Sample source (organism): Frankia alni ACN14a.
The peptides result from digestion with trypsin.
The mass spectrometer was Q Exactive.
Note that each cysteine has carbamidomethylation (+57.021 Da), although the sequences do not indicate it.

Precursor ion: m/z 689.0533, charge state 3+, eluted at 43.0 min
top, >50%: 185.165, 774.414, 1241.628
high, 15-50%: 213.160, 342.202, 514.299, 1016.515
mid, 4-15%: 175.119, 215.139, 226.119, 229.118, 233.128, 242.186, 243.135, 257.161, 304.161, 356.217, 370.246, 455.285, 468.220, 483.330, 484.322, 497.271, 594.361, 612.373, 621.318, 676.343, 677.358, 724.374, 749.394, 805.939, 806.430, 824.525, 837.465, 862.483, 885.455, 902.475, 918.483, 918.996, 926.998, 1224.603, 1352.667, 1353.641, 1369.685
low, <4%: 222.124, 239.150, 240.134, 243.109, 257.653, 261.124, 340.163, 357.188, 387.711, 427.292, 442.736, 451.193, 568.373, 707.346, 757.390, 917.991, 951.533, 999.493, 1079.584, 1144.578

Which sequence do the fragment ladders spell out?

For precursor m/z 689.0533 and charge 3+: neutral mass 2064.138 Da.

Reading from the C-terminal end, the y series starts at water plus a proton (19.018):
y1 175.119: +156.101 = R
y2 304.161: +129.042 = E
y4 514.299: +210.138 = a gap consistent with L/I + P
y5 677.358: +163.059 = Y
y6 774.414: +97.056 = P
y7 902.475: +128.061 = Q
y8 1016.515: +114.040 = N
y9 1144.578: +128.063 = Q
y10 1241.628: +97.050 = P
y11 1369.685: +128.057 = Q
Mass difference, last y ion to MH+: 695.46 = an open gap

b-ion series, N-terminus onward, starting at 1.007 (a proton):
b2 213.160: +212.153 = a gap consistent with L/I + V
b3 342.202: +129.042 = E
b4 455.285: +113.083 = L/I
b5 568.373: +113.088 = L/I
b7 824.525: +256.152 = a gap consistent with K + Q

Given the precursor mass, the b ion at 568.373 and the y ion at 1369.685 break bonds that are 128.09 apart: K

Result: [212.153]ELLKQPQNQPY[210.138]ER, incomplete where a mass is shown. L stands for leucine or isoleucine, which have the same mass.

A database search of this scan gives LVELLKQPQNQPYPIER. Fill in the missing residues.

Gap 212.153 -> LV (212.152)
Gap 210.138 -> PI (210.137)
Calculated mass 2064.137 Da; observed 2064.138 Da.

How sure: confident
Ions assigned: {"y1": 175.119, "a2": 185.165, "b2": 213.160, "int(EL-CO)": 215.139, "int(QP)": 226.119, "int(VE)": 229.118, "int(PY-CO)": 233.128, "int(LK)": 242.186, "int(QN)": 243.109, "int(EL)": 243.135, "int(KQ)": 257.161, "y4 2+": 257.653, "int(PY)": 261.124, "y2": 304.161, "int(PQN)": 340.163, "b3": 342.202, "int(ELL)": 356.217, "int(LKQ)": 370.246, "y6 2+": 387.711, "a4": 427.292, "y7-H2O 2+": 442.736, "b4": 455.285, "int(QPQN)": 468.220, "int(LLKQ)": 483.330, "y4-NH3": 497.271, "y4": 514.299, "b5": 568.373, "y10 2+": 621.318, "y11-H2O 2+": 676.343, "y5": 677.358, "y12 2+": 749.394, "y6-NH3": 757.390, "y6": 774.414, "y13 2+": 805.939, "b7": 824.525, "y14 2+": 862.483, "y7-NH3": 885.455, "y7": 902.475, "y15-H2O 2+": 917.991, "y15-NH3 2+": 918.483, "y15 2+": 926.998, "y8-NH3": 999.493, "y8": 1016.515, "y9": 1144.578, "y10-NH3": 1224.603, "y10": 1241.628, "y11-NH3": 1352.667, "y11": 1369.685}